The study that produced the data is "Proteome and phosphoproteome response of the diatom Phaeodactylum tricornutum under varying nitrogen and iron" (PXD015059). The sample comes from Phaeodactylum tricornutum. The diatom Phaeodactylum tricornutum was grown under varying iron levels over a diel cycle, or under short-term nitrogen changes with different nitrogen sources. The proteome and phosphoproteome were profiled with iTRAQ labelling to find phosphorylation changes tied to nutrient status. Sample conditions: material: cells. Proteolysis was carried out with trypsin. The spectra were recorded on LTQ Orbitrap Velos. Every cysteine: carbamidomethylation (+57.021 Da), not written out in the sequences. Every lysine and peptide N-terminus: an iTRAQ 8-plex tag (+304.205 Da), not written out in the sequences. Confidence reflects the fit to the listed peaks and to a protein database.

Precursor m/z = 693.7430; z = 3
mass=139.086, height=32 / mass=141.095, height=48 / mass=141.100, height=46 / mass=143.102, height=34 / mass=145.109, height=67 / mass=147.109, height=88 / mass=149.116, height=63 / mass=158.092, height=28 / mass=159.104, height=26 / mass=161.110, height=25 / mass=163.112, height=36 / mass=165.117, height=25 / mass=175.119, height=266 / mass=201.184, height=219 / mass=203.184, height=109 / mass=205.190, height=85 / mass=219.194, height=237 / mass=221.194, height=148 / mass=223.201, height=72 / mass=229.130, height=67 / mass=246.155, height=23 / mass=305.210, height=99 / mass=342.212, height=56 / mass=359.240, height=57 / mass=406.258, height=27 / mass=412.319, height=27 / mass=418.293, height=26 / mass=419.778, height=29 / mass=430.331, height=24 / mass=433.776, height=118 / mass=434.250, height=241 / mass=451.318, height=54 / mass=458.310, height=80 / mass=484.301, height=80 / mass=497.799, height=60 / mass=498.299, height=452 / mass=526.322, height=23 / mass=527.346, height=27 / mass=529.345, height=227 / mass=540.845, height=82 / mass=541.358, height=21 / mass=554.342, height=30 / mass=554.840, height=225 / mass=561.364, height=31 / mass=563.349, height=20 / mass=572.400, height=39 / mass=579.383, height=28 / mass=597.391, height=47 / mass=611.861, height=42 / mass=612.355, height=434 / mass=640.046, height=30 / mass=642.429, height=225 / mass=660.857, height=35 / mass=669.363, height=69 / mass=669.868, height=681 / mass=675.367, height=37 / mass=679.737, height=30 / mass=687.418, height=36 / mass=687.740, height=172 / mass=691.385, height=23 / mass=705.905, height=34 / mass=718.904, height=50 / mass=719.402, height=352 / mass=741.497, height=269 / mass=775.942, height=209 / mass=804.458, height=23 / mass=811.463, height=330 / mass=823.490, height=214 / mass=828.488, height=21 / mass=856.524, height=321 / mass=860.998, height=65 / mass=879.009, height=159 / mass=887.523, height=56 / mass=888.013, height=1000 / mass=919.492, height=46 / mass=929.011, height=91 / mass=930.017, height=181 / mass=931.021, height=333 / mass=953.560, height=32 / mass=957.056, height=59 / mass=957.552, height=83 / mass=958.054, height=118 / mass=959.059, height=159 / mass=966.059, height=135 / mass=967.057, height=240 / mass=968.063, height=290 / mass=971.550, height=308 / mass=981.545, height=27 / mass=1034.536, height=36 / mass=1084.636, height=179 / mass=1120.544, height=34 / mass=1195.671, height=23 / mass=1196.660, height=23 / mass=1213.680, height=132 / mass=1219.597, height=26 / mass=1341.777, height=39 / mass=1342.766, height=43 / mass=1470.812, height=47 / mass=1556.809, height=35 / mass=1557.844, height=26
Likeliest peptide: EKEIDDVIAVLAR
Certainty: 99%
Mods: only the fixed ones
Molecular formula: C78[13C]14H159N23[15N]2O28
Error: -6.0 ppm
Intensity explained: 51%
Cleavages seen: 12 of 12
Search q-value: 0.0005
Source protein: ATP-dependent clp protease ATP-binding subunit (clpC, A0A6B9XNB8)
Residues: 196-208
Neutral mass: 2078.207 Da
Fragment assignments: 158.092 = y1-NH3 | 175.119 = y1 | 229.130 = y2-NH3 | 246.155 = y2 | 305.210 = intact tag | 342.212 = y3-NH3 | 359.240 = y3 | 406.258 = a1 | 433.776 = b2++ | 434.250 = b1 | 458.310 = y4 | 498.299 = b3++ | 529.345 = y5 | 554.840 = b4++ | 612.355 = b5++ | 642.429 = y6 | 660.857 = b6-H2O++ | 669.868 = b6++ | 687.740 = parent-H2O+++ | 719.402 = b7++ | 741.497 = y7 | 775.942 = b8++ | 811.463 = b9++ | 823.490 = y12++ | 856.524 = y8 | 860.998 = b10++ | 971.550 = y9 | 1084.636 = y10 | 1195.671 = y11-H2O | 1196.660 = y11-NH3 | 1213.680 = y11